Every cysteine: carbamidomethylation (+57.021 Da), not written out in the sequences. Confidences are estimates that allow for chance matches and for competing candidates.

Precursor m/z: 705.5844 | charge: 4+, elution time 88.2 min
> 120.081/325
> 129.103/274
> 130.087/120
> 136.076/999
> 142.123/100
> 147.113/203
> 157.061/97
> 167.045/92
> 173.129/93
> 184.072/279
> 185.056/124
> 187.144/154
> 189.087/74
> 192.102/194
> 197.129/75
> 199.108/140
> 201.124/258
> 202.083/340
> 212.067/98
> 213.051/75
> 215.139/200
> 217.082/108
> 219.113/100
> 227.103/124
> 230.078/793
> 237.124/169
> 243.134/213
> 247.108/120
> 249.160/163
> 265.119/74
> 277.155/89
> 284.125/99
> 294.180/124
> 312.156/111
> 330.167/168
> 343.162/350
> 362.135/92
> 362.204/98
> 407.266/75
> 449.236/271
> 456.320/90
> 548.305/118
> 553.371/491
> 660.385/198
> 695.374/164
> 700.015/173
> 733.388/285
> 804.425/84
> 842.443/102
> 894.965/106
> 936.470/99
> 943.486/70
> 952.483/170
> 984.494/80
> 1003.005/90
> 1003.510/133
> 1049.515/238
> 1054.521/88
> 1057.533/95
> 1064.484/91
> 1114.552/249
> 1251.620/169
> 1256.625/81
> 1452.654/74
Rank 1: NDIYTDPESEKYIHGNTFFVSGGTK
Confidence: confident
Modifications: none | Chemical formula: C126H183N31O43 | Calculated monoisotopic mass: 2818.3086 Da | Error: -0.0 ppm | Share of listed intensity explained: 58% | Backbone bonds with an ion: 14 of 24 | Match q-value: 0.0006 | Residues whose order the peaks leave open: N1-D2, Y4-D6, P7-E8, S9-I13, G22-T24
Labelled peaks:
147.11: y1
362.20: y4
449.24: y5
548.31: y6
695.37: y7
842.44: y8
943.49: y9
1057.53: y10
1114.55: y11
1251.62: y12
936.47: y17^2
1049.52: y19^2
700.02: y19^3
230.08: b2
343.16: b3
129.10: y1-H2O
130.09: y1-NH3
212.07: b2-H2O
213.05: b2-NH3
202.08: a2
189.09: int TD-CO
199.11: int PE-CO
217.08: int TD
227.10: int PE
237.12: int YT-CO
247.11: int YT-H2O
249.16: int IY-CO
265.12: int YT
277.16: int IY
120.08: immonium F
136.08: immonium Y

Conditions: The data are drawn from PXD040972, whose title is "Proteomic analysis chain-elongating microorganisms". The sample: organism: Clostridium kluyveri-dominated enrichment culture; material: cell pellet; medium: mineral medium. The proteins underwent trypsin digestion. Measured on Q Exactive (HCD).